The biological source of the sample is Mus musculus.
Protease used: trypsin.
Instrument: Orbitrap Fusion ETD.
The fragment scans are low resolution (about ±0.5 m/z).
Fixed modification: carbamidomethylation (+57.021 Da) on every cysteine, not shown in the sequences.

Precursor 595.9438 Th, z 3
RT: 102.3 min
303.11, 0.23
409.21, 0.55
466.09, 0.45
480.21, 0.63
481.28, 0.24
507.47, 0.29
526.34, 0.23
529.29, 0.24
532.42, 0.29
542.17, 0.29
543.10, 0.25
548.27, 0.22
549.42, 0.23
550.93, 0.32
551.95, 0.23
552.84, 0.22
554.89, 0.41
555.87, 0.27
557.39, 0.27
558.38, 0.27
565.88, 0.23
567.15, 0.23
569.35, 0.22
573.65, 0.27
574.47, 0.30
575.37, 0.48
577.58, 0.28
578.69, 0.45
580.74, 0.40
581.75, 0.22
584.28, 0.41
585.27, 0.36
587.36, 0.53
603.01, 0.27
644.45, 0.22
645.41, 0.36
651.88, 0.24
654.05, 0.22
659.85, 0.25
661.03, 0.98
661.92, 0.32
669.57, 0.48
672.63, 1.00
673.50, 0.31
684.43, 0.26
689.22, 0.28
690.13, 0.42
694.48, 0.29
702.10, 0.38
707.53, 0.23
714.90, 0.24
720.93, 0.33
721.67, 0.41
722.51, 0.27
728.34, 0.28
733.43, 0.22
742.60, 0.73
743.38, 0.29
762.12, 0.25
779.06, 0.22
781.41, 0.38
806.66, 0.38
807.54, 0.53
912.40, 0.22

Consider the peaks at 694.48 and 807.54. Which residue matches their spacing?
Observed 113.06, residue mass 113.08, matched to leucine or isoleucine (L/I).

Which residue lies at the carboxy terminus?
The residue is arginine (R).

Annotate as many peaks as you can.
409.21 is y3 +FSR, 480.21 is y4 +A, 694.48 is y6 +TL, 807.54 is y7 +L, 661.03 is y11++, 742.60 is y12++ +Y, 303.11 is b2 +(ac)-ME, 466.09 is b3 +Y, 654.05 is b10++, 689.22 is b11++ +A, 806.66 is b13++ or y13++, 481.28 is y4 isotope

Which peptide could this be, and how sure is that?
1. (ac)-MEYPWDDLTLAFSR - 0.99